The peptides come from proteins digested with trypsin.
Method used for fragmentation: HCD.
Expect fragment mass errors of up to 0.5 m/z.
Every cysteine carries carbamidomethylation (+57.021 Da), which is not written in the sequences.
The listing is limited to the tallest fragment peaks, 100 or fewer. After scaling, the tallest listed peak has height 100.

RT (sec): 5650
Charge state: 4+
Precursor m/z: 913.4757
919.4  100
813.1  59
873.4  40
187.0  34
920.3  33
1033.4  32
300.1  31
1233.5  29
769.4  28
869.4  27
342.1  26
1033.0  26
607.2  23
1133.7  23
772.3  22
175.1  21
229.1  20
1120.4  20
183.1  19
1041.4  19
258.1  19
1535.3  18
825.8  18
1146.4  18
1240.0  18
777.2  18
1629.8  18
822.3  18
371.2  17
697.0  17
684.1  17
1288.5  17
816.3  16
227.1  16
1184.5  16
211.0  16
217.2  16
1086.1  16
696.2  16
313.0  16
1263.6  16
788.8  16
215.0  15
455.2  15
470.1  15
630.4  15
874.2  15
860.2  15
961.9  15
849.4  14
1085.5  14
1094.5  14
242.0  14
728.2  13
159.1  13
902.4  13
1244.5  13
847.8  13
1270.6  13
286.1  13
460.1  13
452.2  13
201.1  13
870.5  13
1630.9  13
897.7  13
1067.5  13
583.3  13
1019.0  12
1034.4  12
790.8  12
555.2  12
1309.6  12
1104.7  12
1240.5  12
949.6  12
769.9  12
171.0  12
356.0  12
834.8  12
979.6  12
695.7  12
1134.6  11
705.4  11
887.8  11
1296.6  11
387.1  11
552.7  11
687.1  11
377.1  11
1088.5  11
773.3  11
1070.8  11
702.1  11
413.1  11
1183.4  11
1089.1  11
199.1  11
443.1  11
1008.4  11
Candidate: LPMIQLGFCIIHAENGVKPEGLSLNPSQFLGDR [99%]
PTMs: only the fixed ones | Theoretical neutral mass: 3649.8749 Da | Bond coverage: 14 of 32 | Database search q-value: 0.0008 | Neutral mass: 3649.874 Da
Labelled peaks:
  175.1 y1
  183.1 a2
  211.0 b2
  342.1 b3
  443.1 y4-17
  455.2 b4
  460.1 y4 or y8^2+
  555.2 a5
  583.3 b5
  607.2 y5
  822.3 y7
  869.4 b15^2+
  873.4 b24^3+
  902.4 y8-17
  919.4 y8
  920.3 y8 M+1
  1033.4 y9
  1034.4 y9 M+1
  1146.4 y10
  1233.5 y11
  1296.6 y24^2+
  1309.6 b24^2+
  1629.8 y15
  1630.9 y15 M+1